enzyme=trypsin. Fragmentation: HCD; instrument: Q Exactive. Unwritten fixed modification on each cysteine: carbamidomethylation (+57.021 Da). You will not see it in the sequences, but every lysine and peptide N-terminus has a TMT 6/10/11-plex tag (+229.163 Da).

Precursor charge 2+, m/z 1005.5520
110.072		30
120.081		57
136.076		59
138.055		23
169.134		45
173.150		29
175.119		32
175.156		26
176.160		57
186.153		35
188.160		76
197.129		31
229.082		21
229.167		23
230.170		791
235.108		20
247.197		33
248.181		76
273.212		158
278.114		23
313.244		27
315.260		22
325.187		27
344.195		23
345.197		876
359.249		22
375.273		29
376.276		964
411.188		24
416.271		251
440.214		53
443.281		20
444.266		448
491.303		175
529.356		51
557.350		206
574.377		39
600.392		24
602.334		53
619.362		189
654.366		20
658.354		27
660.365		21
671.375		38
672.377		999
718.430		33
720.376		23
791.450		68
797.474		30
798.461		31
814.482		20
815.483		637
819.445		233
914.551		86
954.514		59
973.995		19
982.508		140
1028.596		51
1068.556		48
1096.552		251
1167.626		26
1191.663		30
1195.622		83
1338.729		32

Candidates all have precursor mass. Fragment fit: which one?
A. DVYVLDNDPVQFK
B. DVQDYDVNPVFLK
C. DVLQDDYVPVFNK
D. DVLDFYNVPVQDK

Option D.

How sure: firm, 99%
Peak identities: F immonium = 120.081, Y immonium = 136.076, int VP-CO = 169.134, int VP = 197.129, tag ion = 230.170, int YN = 278.114, int PVQ = 325.187, b1 = 345.197, y1-NH3 = 359.249, y1 = 376.276, a2 = 416.271, int PVQD = 440.214, b2 = 444.266, y2 = 491.303, a3 = 529.356, b3 = 557.350, y3-NH3 = 602.334, y3 = 619.362, b4-H2O = 654.366, b4 = 672.377, y4 = 718.430, a5 = 791.450, y5-H2O = 797.474, y5-NH3 = 798.461, y5 = 815.483, b5 = 819.445, y6 = 914.551, a6 = 954.514, b6 = 982.508, y7 = 1028.596, a7 = 1068.556, b7 = 1096.552, a8 = 1167.626, y8 = 1191.663, b8 = 1195.622, y9 = 1338.729